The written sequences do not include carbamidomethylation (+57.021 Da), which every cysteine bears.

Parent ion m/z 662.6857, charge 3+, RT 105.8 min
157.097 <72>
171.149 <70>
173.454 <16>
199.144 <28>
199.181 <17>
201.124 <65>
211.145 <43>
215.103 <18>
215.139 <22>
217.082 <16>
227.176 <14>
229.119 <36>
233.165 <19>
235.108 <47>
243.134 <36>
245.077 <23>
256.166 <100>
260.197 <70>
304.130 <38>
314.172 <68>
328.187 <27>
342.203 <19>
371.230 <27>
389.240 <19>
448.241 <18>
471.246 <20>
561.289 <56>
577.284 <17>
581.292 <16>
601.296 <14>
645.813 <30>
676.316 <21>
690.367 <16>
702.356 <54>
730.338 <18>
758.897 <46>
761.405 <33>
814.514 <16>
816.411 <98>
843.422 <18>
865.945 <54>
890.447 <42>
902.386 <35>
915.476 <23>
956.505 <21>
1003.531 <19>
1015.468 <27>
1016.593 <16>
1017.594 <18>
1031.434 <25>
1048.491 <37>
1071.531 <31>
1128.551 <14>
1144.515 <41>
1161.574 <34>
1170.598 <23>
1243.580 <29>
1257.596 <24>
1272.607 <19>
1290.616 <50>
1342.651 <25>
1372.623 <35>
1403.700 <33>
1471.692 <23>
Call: GVVVDILELSREN(deam)GDELK
Probability correct: 98%
Other contenders: none found
Modified residues: deamidation on N13; Formula: C85H144N22O32; Theoretical neutral mass: 1985.0317 Da; Precursor error: +1.8 ppm; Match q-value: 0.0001; Protein: DNA-directed RNA polymerase subunit beta (rpoB, Q8RHI6); Location: 877-894; Neutral mass: 1985.035 Da; Residues the ladder does not order: G1-V2, S10-E12, G14-D15, L17-K18
Fragment assignments: {"y2": 260.197, "y3": 389.240, "y5": 561.289, "y6": 676.316, "y9": 1048.491, "y10": 1161.574, "y10^2": 581.292, "y11": 1290.616, "y11^2": 645.813, "y12": 1403.700, "y12^2": 702.356, "y13^2": 758.897, "y14^2": 816.411, "y15^2": 865.945, "y16^2": 915.476, "b2": 157.097, "b3": 256.166, "y3-H2O": 371.230, "y11-H2O": 1272.607, "y17-NH3^2": 956.505, "int. VV-CO": 171.149, "int. VV": 199.144, "int. IL-CO": 199.181, "int. LS": 201.124, "int. VD": 215.103, "int. LE-CO": 215.139, "int. EN(deam)-CO": 217.082, "int. IL": 227.176, "int. DI": 229.119, "int. LE": 243.134, "int. EN(deam)": 245.077, "int. VVD": 314.172, "int. VDI": 328.187, "int. DIL": 342.203, "int. DILE": 471.246}

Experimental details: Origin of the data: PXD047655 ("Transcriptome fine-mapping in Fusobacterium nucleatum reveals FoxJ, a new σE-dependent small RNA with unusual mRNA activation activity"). The biological source of the sample is Fusobacterium nucleatum subsp. nucleatum ATCC 23726. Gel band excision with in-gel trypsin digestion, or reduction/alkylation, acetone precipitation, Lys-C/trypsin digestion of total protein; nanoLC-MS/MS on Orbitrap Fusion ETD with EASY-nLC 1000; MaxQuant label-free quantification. Experimental condition: strain: ATCC 23726; material: cells; genome: NZ_CP028109.1. Peptides were produced with trypsin as the protease. Instrument: Orbitrap Fusion; fragmentation: HCD.